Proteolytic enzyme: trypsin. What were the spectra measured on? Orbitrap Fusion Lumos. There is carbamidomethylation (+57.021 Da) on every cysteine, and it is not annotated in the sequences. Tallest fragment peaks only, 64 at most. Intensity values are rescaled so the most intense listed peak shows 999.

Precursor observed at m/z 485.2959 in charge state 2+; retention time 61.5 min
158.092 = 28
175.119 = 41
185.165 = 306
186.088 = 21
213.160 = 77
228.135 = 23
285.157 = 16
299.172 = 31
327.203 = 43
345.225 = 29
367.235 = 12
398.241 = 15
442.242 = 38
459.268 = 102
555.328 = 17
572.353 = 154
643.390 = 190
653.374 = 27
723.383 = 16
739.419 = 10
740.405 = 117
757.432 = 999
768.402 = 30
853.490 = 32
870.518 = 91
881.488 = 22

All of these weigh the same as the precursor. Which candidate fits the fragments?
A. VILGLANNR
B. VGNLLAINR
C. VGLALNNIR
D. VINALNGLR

VINALNGLR (D).

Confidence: very high
Assigned peaks: y1-NH3+ = 158.092, y1+ = 175.119, a2+ = 185.165, int NA = 186.088, b2+ = 213.160, int IN = 228.135, int LNG = 285.157, int INA = 299.172, b3+ = 327.203, y3+ = 345.225, b4+ = 398.241, y4-NH3+ = 442.242, y4+ = 459.268, y5-NH3+ = 555.328, y5+ = 572.353, y6+ = 643.390, y7-NH3+ = 740.405, y7+ = 757.432, y8-NH3+ = 853.490, y8+ = 870.518